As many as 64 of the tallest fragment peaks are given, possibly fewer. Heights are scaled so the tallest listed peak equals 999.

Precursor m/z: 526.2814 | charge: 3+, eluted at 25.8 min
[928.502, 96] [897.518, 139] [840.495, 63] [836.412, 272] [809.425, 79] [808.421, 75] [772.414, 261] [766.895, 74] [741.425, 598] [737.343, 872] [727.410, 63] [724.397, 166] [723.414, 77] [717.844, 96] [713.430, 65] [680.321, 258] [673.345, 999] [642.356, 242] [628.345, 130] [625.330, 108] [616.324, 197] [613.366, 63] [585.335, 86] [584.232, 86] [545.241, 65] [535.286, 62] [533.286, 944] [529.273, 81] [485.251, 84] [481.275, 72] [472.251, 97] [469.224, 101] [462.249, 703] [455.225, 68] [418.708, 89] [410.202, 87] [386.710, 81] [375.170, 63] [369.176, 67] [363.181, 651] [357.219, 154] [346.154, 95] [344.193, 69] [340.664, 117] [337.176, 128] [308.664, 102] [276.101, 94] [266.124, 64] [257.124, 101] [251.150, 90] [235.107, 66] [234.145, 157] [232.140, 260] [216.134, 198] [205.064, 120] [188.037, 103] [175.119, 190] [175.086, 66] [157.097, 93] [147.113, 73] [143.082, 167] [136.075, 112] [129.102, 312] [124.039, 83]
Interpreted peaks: 175.119 = y1; 232.140 = y2; 363.181 = y3; 462.249 = y4; 533.286 = y5; 680.321 = y6; 340.664 = y6^2; 737.343 = y7; 369.176 = y7^2; 836.412 = y8; 418.708 = y8^2; 216.134 = b2; 344.193 = b3; 472.251 = b4; 585.335 = b5; 642.356 = b6; 741.425 = b7; 840.495 = b8; 897.518 = b9; 673.345 = b13^2; 346.154 = y3-NH3; 616.324 = y6-CH4SO; 308.664 = y6-CH4SO^2; 337.176 = y7-CH4SO^2; 772.414 = y8-CH4SO; 386.710 = y8-CH4SO^2; 928.502 = y10-CH4SO; 455.225 = b4-NH3; 625.330 = b6-NH3; 723.414 = b7-H2O; 724.397 = b7-NH3; 713.430 = a7; 129.102 = int(GV-CO); 157.097 = int(GV); 205.064 = int(GM[Oxidation]); 257.124 = int(QQ); 276.101 = int(GM[Oxidation]A); 375.170 = int(VGM[Oxidation]A)
Match: SKQQIGVVGM[Oxidation]AVMGR
Probability: 0.98
Elemental formula: C65H117N21O20S2; Bonds covered: 13 of 14; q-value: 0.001; Source protein: 6-phosphogluconate dehydrogenase, decarboxylating (gnd, P00350); Position in protein: 2-16; Precursor neutral mass: 1575.822 Da; Stretches of unproven order: S1-K2

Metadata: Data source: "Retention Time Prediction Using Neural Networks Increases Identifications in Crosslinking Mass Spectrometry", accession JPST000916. Species sampled: Escherichia coli. Sample details: material: Fanconi anaemia monoubiquitin ligase complex; extract: SCX fractionation; fraction: SCX 17. The digesting enzyme was trypsin. Instrument | Q Exactive.